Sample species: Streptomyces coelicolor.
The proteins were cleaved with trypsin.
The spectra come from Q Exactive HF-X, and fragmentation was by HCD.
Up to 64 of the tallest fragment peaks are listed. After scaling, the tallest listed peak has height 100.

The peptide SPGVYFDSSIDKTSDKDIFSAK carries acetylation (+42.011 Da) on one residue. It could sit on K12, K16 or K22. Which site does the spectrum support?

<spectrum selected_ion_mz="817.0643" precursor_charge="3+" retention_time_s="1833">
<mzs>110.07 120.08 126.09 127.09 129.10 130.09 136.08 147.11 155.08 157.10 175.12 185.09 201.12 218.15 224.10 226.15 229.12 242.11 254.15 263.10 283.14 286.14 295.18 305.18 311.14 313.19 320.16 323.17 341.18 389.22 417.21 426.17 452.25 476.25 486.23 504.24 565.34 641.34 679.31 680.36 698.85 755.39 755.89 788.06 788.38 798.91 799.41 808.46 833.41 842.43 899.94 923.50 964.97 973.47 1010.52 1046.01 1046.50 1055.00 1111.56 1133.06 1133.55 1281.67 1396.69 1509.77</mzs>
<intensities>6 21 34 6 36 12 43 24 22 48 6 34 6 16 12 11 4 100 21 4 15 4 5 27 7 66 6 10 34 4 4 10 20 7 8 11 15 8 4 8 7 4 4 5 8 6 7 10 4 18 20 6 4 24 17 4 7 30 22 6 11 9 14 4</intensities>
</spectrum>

It sits on K12: SPGVYFDSSIDK[Acetyl]TSDKDIFSAK. Localization to K12 is in line with y7 at 808.46, y9 at 1010.52 and y10 at 1111.56; localization to K16 is not. ion(s): y1 at 147.11, y3 at 305.18 and y10 at 1111.56 | fits: K12 | does not fit: K22.

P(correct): 99%
Peak annotations: 242.11 is b3, 313.19 is a4, 157.10 is a2, 136.08 is Y immonium, 129.10 is y1-H2O, 126.09 is K(ac)-NH3 immonium, 185.09 is b2, 341.18 is b4, 1055.00 is y18++, 305.18 is y3, 973.47 is y17++, 147.11 is y1, 155.08 is int PG, 1111.56 is y10, 120.08 is F immonium, 254.15 is int PGV, 899.94 is y16++, 452.25 is y4, 842.43 is y15++, 1010.52 is y9, 218.15 is y2, 283.14 is int YF-CO, 565.34 is y5, 1396.69 is y12, 130.09 is y1-NH3, 224.10 is b3-H2O, 1133.55 is y20++ isotope, 504.24 is b5, 808.46 is y7, 323.17 is b4-H2O, 426.17 is int YFD, 1281.67 is y11, 641.34 is y11++, 788.38 is y21+++ isotope, 486.23 is b5-H2O, 680.36 is y6, 311.14 is int YF, 698.85 is y12++, 799.41 is y14++ isotope, 476.25 is a5, 1046.50 is y18-NH3++, 127.09 is int PG-CO, 320.16 is int GVY, 798.91 is y14++, 1133.06 is y20++, 201.12 is y2-NH3, 788.06 is y21+++, 286.14 is int DK[Acetyl], 417.21 is int PGVY, 755.89 is y13++ isotope, 229.12 is int ID, 1509.77 is y13, 755.39 is y13++, 1046.01 is y18-H2O++, 679.31 is int PGVYFD, 263.10 is int FD